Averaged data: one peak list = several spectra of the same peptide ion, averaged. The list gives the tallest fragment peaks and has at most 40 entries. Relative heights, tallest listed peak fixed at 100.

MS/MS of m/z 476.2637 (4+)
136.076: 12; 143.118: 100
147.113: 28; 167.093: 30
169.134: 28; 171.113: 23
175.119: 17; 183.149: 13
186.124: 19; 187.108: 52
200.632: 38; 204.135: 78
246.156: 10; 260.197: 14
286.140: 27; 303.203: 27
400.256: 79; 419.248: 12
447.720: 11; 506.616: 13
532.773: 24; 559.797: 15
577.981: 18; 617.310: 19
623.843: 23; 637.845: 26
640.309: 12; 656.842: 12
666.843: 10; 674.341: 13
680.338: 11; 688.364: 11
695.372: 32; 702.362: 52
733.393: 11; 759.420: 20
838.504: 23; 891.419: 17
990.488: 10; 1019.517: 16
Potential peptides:
* GLDVKDLEH(cam)PIEVPVGK	60%
* GLDVKD(cam)LEHPIEVPVGK	15%
* GLDVKDLE(cam)HPIEVPVGK	10%
* GLDVK(cam)DLEHPIEVPVGK	10%
Localization is not certain.
Organism: Escherichia coli
Peak labels (top candidate): {"143.12": "a2", "147.11": "y1", "171.11": "b2", "186.12": "y2-H2O", "187.11": "y2-NH3", "200.63": "y4++", "204.14": "y2", "286.14": "b3", "303.20": "y3", "400.26": "y4", "506.62": "y13+++", "532.77": "b9++", "577.98": "y15+++", "637.85": "b11++", "695.37": "y12++", "702.36": "b12++", "759.42": "y13++", "838.50": "y8"}

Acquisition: The analysed material came from Escherichia coli. Fragmentation | HCD.